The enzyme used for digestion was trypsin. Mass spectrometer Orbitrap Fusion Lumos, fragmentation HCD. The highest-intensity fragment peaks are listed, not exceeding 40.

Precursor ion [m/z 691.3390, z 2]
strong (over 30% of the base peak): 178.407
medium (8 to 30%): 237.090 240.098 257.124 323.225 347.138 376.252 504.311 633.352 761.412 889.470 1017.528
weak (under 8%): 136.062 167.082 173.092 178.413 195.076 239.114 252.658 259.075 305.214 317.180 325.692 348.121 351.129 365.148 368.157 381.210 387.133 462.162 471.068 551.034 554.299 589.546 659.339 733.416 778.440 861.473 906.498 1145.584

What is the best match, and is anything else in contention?
(+304.21)-AQEQQQQM(+15.99)A [high]

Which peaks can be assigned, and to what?
- y2-CH4SO, 173.092
- y2, 237.090
- whole tag, 305.214
- y3-H2O, 347.138
- y3-NH3, 348.121
- y3, 365.148
- b1, 376.252
- b2, 504.311
- b3, 633.352
- precursor-CH4SO²⁺, 659.339
- a4, 733.416
- b4, 761.412
- a5, 861.473
- b5, 889.470
- b6, 1017.528
- b7, 1145.584

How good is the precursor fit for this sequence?
The error is +0.5 ppm relative to the theoretical m/z of 691.3387.

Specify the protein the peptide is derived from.
Ribosome-binding protein 1 (RRBP1, Q9P2E9), residues 908 to 916.

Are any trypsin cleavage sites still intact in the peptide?
No missed sites.